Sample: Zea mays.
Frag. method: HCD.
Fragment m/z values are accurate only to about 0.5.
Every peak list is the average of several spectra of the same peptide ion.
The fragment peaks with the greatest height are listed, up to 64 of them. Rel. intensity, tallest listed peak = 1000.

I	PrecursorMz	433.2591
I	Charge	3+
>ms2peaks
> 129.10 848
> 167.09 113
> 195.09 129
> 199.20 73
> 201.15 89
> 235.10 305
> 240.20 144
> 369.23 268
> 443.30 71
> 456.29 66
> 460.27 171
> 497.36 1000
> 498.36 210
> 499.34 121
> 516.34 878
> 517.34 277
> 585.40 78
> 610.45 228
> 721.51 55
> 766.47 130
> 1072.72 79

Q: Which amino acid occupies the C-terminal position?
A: K (lysine).

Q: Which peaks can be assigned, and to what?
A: 497.36 y4 | 610.45 y5 +L | 1072.72 y9 | 585.40 y10^2 +P | 460.27 b4 | 129.10 y1-H2O | 721.51 y6-H2O | 443.30 b4-NH3 | 498.36 y4 M+1

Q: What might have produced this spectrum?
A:
#1 KPSFVELPRPK [99%]

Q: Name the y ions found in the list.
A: y4, y5, y9 and y10.

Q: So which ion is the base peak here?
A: The signal at m/z 497.36 corresponds to y4, namely the last 4 residues (PRPK), charge 1+.